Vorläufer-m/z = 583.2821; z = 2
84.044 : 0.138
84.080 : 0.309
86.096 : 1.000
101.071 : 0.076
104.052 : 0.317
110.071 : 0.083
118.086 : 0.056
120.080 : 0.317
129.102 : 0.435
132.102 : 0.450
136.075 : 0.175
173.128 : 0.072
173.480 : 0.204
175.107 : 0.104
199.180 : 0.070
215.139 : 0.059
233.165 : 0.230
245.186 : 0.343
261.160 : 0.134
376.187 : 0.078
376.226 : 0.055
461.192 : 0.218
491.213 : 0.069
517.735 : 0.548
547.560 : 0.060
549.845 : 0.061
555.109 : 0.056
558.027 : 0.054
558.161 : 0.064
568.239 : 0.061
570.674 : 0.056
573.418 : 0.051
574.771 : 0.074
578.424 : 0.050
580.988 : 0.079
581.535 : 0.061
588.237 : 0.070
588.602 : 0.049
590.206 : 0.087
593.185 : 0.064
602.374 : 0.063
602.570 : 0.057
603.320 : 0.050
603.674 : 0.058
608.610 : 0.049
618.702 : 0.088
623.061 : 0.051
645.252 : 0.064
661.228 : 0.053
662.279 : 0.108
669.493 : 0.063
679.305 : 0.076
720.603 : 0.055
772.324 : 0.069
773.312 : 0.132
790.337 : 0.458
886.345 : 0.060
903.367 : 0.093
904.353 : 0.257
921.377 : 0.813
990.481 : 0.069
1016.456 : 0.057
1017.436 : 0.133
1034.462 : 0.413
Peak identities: 84.044 immonium Q-NH3, 86.096 immonium L/I, 101.071 immonium Q, 104.052 immonium M, 120.080 immonium F, 132.102 y1, 233.165 a2, 245.186 y2, 261.160 b2, 376.187 b3, 376.226 y3, 491.213 b4, 574.771 precursor-NH3(2+), 645.252 b6-NH3, 662.279 b6, 772.324 b7-H2O, 773.312 b7-NH3, 790.337 b7, 903.367 b8-H2O, 904.353 b8-NH3, 921.377 b8, 1016.456 b9-H2O, 1017.436 b9-NH3, 1034.462 b9
Call: FLDDGNQMLL (prob. 99%)
Formula: C51H80N12O17S | Mass error: +1.0 ppm | Bond coverage: 7 of 9 | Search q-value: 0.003 | Organism: Homo sapiens | Order not fixed by the main ion series: F1-L2, G5-N6

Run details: Organism: Homo sapiens. The sample: run type: fraction series; strain: SK-N-MC expressing HLA-A*02:01; material: cells; health: Ewing sarcoma; treatment: interferon gamma; dose: 100 IU/mL; time: 24 h; extract: HLA class I peptides (bb7.2 immunoprecipitation); fraction: 8. These are peptides measured without any protease digest. Instrument: Orbitrap Fusion (fragmentation by HCD).